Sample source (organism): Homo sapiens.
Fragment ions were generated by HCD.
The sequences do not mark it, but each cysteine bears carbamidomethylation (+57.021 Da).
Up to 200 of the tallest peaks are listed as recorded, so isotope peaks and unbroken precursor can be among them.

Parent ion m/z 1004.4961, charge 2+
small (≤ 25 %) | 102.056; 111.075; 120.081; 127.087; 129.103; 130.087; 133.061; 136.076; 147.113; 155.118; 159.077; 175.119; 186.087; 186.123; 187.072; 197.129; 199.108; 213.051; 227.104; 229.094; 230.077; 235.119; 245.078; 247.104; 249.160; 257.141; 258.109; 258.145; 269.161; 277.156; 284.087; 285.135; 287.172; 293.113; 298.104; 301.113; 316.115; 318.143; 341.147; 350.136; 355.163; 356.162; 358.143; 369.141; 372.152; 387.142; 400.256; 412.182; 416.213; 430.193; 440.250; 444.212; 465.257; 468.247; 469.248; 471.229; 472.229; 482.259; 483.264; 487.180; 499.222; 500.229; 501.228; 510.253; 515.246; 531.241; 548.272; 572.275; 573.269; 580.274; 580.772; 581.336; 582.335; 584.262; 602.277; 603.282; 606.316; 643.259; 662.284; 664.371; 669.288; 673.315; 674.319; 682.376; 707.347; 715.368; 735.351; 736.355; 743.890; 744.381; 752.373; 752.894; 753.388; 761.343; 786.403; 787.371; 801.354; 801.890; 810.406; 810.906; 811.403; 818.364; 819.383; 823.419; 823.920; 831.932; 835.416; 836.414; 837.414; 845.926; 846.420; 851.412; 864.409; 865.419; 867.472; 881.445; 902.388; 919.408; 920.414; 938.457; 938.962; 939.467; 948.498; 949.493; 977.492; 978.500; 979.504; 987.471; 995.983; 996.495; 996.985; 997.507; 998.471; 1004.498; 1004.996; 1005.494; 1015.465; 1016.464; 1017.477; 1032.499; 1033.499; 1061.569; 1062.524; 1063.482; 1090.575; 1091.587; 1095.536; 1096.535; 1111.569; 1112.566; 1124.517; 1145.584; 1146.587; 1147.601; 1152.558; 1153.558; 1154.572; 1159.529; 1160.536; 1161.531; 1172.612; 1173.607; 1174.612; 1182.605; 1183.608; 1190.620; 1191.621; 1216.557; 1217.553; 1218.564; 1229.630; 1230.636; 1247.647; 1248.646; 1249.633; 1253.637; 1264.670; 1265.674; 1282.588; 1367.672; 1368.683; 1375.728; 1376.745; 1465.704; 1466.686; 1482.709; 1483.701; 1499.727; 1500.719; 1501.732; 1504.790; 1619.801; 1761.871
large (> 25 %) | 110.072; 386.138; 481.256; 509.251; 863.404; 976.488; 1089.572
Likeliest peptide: (pyro)-QLFHPEQLITGKEDAANN [70%]; or (pyro)-QIFHPEQLITGKEDAANN [25%]
Annotated peaks (best match): 102.056 = immonium E; 110.072 = immonium H; 111.075 = immonium H isotope; 120.081 = immonium F; 133.061 = y1; 159.077 = TG internal; 186.087 = AN internal; 186.123 = GK internal; 187.072 = DA internal; 197.129 = a2; 199.108 = PE-CO internal; 227.104 = PE internal; 229.094 = y2-H2O; 230.077 = y2-NH3; 235.119 = HP internal; 245.078 = ED internal; 247.104 = y2; 257.141 = FH-CO internal; 258.109 = EQ internal; 258.145 = KE internal; 269.161 = TGK-H2O internal; 285.135 = FH internal; 287.172 = TGK internal; 298.104 = EDA-H2O internal; 301.113 = y3-NH3; 316.115 = EDA internal; 318.143 = y3; 355.163 = b3-NH3; 372.152 = y4-NH3; 400.256 = ITGK internal; 416.213 = TGKE internal; 430.193 = GKED internal; 444.212 = KEDA internal; 468.247 = PEQL internal; 469.248 = PEQL internal isotope; 481.256 = a4; 482.259 = a4 isotope; 483.264 = a4 2nd isotope; 487.180 = y5-NH3; 509.251 = b4; 510.253 = b4 isotope; 682.376 = PEQLIT internal; 707.347 = a6; 735.351 = b6; 736.355 = b6 isotope; 743.890 = b13-H2O++; 744.381 = b13-NH3++; 752.894 = b13++; 753.388 = b13++ isotope; 761.343 = y7; 801.890 = b14-NH3++; 810.406 = b14++; 810.906 = b14++ isotope; 811.403 = b14++ 2nd isotope; 818.364 = y8; 835.416 = a7; 836.414 = a7 isotope; 837.414 = b15-NH3++; 845.926 = b15++; 846.420 = b15++ isotope; 863.404 = b7; 864.409 = b7 isotope; 865.419 = b7 2nd isotope; 881.445 = b16++; 902.388 = y9-NH3; 919.408 = y9; 920.414 = y9 isotope; 938.457 = b17++; 938.962 = b17++ isotope; 939.467 = b17++ 2nd isotope; 948.498 = a8; 949.493 = a8 isotope; 976.488 = b8; 977.492 = b8 isotope; 978.500 = b8 2nd isotope; 979.504 = b8 3rd isotope; 995.983 = precursor-NH3++; 1004.498 = precursor++; 1004.996 = precursor++ isotope; 1005.494 = precursor++ 2nd isotope; 1015.465 = y10-NH3; 1016.464 = y10-NH3 isotope; 1032.499 = y10; 1033.499 = y10 isotope; 1089.572 = b9; 1090.575 = b9 isotope; 1091.587 = b9 2nd isotope; 1145.584 = y11; 1146.587 = y11 isotope; 1172.612 = b10-H2O; 1173.607 = b10-H2O isotope; 1174.612 = b10-H2O 2nd isotope; 1190.620 = b10; 1191.621 = b10 isotope; 1229.630 = b11-H2O; 1230.636 = b11-H2O isotope; 1247.647 = b11; 1248.646 = b11 isotope; 1375.728 = b12; 1482.709 = y14-NH3; 1483.701 = y14-NH3 isotope; 1499.727 = y14; 1500.719 = y14 isotope; 1501.732 = y14 2nd isotope; 1504.790 = b13; 1619.801 = b14; 1761.871 = b16